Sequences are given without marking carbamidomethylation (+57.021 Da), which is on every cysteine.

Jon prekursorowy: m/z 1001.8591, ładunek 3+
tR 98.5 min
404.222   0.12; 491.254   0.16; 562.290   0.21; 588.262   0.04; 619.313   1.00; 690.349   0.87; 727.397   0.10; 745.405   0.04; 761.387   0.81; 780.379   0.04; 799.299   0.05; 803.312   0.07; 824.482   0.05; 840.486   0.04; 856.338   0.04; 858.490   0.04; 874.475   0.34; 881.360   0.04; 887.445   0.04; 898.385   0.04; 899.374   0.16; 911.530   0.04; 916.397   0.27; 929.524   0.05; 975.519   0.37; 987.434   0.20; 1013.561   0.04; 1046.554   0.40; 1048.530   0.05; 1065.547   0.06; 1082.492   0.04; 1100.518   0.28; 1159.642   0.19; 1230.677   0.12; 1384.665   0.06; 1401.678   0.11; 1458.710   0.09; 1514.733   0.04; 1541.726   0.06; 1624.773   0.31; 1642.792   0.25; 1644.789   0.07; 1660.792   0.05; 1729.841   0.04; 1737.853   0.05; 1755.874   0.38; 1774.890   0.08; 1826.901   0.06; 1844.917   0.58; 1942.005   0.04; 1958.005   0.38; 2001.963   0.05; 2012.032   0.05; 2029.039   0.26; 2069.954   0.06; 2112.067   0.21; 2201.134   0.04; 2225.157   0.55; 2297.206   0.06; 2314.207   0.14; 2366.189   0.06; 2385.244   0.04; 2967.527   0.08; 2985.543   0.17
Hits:
1. IASSNDDNVAISTLGTTLALATLAAGASGATR (confidence 0.99)
PTMs: none
Elemental formula: C125H215N37O48
Monoisotopic mass: 3002.5520 Da
Precursor mass error: +1.1 ppm
Explained intensity: 82%
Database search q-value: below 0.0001
Observed mass: 3002.555 Da
Residues whose order the peaks leave open: I1-D6, D7-V9, S12-T13, G29-R32
What each peak is: 404.222 = y4, 491.254 = y5, 562.290 = y6, 588.262 = b6, 619.313 = y7, 690.349 = y8, 761.387 = y9, 858.490 = y19++, 874.475 = y10, 898.385 = b9-H2O, 899.374 = b9-NH3, 916.397 = b9, 975.519 = y11, 987.434 = b10, 1046.554 = y12, 1100.518 = b11, 1159.642 = y13, 1230.677 = y14, 1384.665 = b14-NH3, 1401.678 = b14, 1458.710 = b15, 1541.726 = b16-H2O, 1642.792 = b17-H2O, 1660.792 = b17, 1755.874 = b18-H2O, 1826.901 = b19-H2O, 1844.917 = b19, 1958.005 = b20, 2029.039 = b21, 2112.067 = b22-H2O, 2225.157 = b23-H2O, 2314.207 = b24, 2385.244 = b25

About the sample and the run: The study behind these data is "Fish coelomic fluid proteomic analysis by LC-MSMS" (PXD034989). Cleavage enzyme: trypsin. The mass spectrometer used for acquisition was timsTOF Pro.